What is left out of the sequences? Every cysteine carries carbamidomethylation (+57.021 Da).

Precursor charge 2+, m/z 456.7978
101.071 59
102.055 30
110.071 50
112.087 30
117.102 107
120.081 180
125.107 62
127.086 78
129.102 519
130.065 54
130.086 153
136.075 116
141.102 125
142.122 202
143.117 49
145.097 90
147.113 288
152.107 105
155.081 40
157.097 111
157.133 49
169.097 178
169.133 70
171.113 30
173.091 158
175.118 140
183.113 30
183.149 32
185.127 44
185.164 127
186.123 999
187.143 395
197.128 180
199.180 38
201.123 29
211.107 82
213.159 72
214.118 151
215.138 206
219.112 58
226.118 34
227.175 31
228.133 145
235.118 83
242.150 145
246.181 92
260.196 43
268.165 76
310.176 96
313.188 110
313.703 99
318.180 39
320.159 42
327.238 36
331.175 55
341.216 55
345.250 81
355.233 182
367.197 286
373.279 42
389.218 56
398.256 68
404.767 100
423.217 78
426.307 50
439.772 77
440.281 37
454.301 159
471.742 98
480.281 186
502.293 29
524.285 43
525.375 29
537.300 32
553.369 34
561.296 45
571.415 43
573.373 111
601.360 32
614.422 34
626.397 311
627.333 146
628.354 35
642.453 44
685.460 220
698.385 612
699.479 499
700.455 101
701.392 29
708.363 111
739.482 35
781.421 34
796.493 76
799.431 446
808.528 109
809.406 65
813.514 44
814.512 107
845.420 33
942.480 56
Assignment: VQALQLLK - 90%
Modifications: none | Molecular formula: C42H77N11O11 | Calculated mass: 911.5804 Da | Share of listed intensity explained: 15% | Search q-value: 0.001 | From protein: HMG box domain-containing protein (AXG93_312s1070, A0A176W6I5) | Position in protein: 344-351 | Observed mass: 911.581 Da | Stretches of unproven order: L4-Q5
Annotated peaks: imm(Q) 101.071 | y1-H2O 129.102 | y1-NH3 130.086 | y1 147.113 | b2-NH3 211.107 | b2 228.133 | y2 260.196 | y3 373.279 | y5 614.422 | y6 685.460 | y7-NH3 796.493 | y7 813.514
Probably co-isolated: LTAFLGYK, 2+, precursor 456.76. Ions: b2 215.138 | y2 310.176 | y3 367.197 | y4 480.281 | y6 698.385 | y7 799.431

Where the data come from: This one is from Marchantia polymorpha. The sample: run type: fraction series; material: thallus with rhizoids; pooled conditions: Tak-1, Tak-2, Mpfer-1, Mpmri-1; extract: strong cation exchange fractionation; fraction: SCX fraction 8. Proteins were subjected to digestion with trypsin. Spectra were acquired by HCD fragmentation; the instrument was Q Exactive Plus.